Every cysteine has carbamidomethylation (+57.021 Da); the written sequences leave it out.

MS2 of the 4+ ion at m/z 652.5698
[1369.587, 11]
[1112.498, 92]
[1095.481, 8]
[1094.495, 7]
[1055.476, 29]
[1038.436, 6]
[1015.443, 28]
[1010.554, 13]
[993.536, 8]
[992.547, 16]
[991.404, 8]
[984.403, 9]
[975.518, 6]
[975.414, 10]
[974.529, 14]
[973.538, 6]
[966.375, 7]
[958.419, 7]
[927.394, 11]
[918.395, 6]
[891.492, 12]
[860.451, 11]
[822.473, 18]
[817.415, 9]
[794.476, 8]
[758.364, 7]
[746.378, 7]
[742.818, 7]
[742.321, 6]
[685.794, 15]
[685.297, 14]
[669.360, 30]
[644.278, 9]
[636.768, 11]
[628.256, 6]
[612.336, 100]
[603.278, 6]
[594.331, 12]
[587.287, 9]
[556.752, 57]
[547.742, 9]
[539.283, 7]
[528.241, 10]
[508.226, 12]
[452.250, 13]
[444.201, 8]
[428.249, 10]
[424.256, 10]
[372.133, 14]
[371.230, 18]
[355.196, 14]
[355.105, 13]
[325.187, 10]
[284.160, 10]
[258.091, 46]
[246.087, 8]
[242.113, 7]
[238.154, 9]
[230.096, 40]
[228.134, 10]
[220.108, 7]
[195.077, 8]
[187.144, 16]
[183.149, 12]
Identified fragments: no ion series assigned
Peptide: unassigned
Precursor neutral mass: 2606.250 Da

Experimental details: Cleaved with trypsin. Note that the data were acquired on Q Exactive with HCD fragmentation.